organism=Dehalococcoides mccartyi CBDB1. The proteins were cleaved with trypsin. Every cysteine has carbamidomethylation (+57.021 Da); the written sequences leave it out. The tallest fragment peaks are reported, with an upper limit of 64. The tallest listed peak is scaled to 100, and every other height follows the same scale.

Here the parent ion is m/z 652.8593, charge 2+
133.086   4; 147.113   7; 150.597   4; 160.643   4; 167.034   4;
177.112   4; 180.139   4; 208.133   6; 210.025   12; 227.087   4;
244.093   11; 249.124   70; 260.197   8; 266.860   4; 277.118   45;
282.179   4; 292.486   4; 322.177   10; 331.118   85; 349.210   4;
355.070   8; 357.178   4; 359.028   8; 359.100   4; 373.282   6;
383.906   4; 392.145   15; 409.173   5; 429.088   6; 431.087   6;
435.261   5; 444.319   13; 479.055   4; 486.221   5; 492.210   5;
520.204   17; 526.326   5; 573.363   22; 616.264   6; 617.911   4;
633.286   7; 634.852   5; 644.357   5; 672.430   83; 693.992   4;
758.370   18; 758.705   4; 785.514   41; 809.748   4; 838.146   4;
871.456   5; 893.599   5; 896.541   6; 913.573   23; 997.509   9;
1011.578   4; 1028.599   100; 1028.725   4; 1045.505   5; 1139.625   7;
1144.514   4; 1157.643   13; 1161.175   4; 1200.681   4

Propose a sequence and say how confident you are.
  FEDQIVEALIK (confidence 0.99)

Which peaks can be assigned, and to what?
* 147.113 = y1
* 244.093 = int. DQ
* 249.124 = a2
* 260.197 = y2
* 277.118 = b2
* 357.178 = int. DQI
* 373.282 = y3
* 392.145 = b3
* 444.319 = y4
* 486.221 = int. EDQI
* 492.210 = a4
* 520.204 = b4
* 573.363 = y5
* 616.264 = b5-NH3
* 633.286 = b5
* 672.430 = y6
* 785.514 = y7
* 896.541 = y8-NH3
* 913.573 = y8
* 1011.578 = y9-NH3
* 1028.599 = y9
* 1139.625 = y10-H2O
* 1157.643 = y10

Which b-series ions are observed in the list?
b2, b3, b4 and b5.

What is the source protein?
Trigger factor (tig, Q3ZX83), residues 284 to 294.